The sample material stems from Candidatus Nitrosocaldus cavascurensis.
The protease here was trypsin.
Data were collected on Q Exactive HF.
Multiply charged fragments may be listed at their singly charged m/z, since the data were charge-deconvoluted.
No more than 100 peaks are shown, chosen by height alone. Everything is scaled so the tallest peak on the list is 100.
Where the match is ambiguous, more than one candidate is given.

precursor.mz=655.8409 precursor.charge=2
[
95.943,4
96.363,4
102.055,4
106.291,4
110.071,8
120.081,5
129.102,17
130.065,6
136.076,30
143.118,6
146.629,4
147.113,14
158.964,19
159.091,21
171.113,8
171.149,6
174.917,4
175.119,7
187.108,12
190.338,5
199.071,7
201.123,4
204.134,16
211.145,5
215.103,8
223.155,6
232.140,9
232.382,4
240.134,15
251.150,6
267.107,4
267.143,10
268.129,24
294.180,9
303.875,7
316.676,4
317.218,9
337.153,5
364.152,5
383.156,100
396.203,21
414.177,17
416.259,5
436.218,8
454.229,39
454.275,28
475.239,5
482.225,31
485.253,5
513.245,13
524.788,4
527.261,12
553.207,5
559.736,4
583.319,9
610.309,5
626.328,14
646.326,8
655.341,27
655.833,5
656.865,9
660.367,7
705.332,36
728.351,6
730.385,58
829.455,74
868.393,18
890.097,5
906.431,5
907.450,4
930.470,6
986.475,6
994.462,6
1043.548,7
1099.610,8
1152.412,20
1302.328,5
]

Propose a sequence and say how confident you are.
1) [-17.0265]-QGVDVVFEHIGK (prob. 0.99)

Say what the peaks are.
m/z 147.113: y(1)
m/z 204.134: y(2)
m/z 317.218: y(3)
m/z 454.275: y(4)
m/z 583.319: y(5)
m/z 730.385: y(6)
m/z 829.455: y(7)
m/z 1043.548: y(9)
m/z 268.129: b(3)
m/z 383.156: b(4)
m/z 482.225: b(5)
m/z 728.351: b(7)
m/z 994.462: b(9)
m/z 129.102: y(1)-H2O
m/z 187.108: y(2)-NH3
m/z 240.134: a(3)
m/z 454.229: a(5)
m/z 143.118: internal IG-CO
m/z 171.113: internal IG
m/z 215.103: internal VD
m/z 223.155: internal HI-CO
m/z 251.150: internal HI
m/z 267.107: internal EH
m/z 414.177: internal FEH
m/z 513.245: internal VFEH
m/z 527.261: internal FEHI
m/z 102.055: E immonium
m/z 110.071: H immonium
m/z 120.081: F immonium

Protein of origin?
Putative NAD-dependent alcohol dehydrogenase (adh, A0A2K5ANP1), residues 238 to 249.

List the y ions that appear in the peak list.
y1, y2, y3, y4, y5, y6, y7 and y9.